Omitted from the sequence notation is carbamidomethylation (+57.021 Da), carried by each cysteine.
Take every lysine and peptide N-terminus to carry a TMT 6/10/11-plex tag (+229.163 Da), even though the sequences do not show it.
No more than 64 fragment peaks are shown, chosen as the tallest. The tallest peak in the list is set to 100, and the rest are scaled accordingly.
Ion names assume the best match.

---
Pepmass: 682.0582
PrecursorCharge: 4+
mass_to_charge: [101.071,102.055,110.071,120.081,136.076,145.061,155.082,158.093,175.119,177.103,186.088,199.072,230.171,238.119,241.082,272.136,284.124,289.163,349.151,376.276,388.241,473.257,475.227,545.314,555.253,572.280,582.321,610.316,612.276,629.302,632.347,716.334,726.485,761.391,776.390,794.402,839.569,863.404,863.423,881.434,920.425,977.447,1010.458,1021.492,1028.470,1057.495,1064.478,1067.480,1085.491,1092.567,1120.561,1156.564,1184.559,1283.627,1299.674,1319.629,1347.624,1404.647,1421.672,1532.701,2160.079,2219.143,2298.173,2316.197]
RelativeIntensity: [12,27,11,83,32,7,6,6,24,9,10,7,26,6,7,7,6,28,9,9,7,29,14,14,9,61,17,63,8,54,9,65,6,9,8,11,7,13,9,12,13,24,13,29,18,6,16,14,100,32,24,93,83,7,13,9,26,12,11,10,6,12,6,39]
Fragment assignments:
m/z 101.071: immonium Q
m/z 102.055: immonium E
m/z 110.071: immonium H
m/z 120.081: immonium F
m/z 136.076: immonium Y
m/z 145.061: internal-SG
m/z 155.082: internal-GP
m/z 158.093: y1-NH3
m/z 175.119: y1
m/z 186.088: internal-GQ
m/z 230.171: tag ion
m/z 238.119: y4++
m/z 272.136: y2-NH3
m/z 284.124: internal-PGE
m/z 289.163: y2
m/z 349.151: internal-YGQ
m/z 473.257: b2
m/z 475.227: y4
m/z 555.253: y5-NH3
m/z 572.280: y5
m/z 582.321: a3
m/z 610.316: b3
m/z 612.276: y6-NH3
m/z 629.302: y6
m/z 716.334: y7
m/z 776.390: b5-H2O
m/z 794.402: b5
m/z 863.404: y8
m/z 863.423: b6-H2O
m/z 881.434: b6
m/z 920.425: y9
m/z 977.447: y10
m/z 1010.458: b7-H2O
m/z 1021.492: b8-CH4SO
m/z 1028.470: b7
m/z 1057.495: a8
m/z 1064.478: y11
m/z 1067.480: b8-H2O
m/z 1085.491: b8
m/z 1120.561: b9-CH4SO
m/z 1156.564: a9
m/z 1184.559: b9
m/z 1283.627: b10-CH4SO
m/z 1319.629: a10
m/z 1347.624: b10
m/z 1404.647: b11
m/z 1532.701: b12
Assignment: QDHPSSM[Oxidation]GVYGQESGGFSGPGENR, 99%
Modified residues: oxidation on M7; Elemental formula: C110[13C]4H170N33[15N]O42S; Calculated monoisotopic mass: 2724.2037 Da; Share of listed intensity explained: 85%; Bonds covered: 20 of 23; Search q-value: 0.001; Protein match: RNA-binding protein EWS (EWSR1, Q01844); Protein positions: 269-292; Organism: Homo sapiens; Precursor neutral mass: 2724.204 Da

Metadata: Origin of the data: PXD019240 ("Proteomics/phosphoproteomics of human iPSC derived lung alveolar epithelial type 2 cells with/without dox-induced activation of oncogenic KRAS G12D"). The analysed material came from Homo sapiens. Tryptic digestion, TMT 10-plex labelling of eight samples, pooling, basic reversed-phase HPLC into 12 fractions; each fraction analysed directly for proteome and after phosphopeptide enrichment; HCD on Q Exactive HF-X; MaxQuant/Andromeda peak lists. Sample details: strain: iPSC line with NKX2-1 GFP and SFTPC tdTomato reporters; material: iPSC-derived alveolar epithelial type 2 cells; genotype: doxycycline-inducible KRAS G12D in AAVS1; extract: whole proteome; tmt mix: doxycycline vs vehicle. For digestion, trypsin was used. Analysis was carried out on Q Exactive HF-X. The software merged each recognised isotope cluster into one peak at charge 1.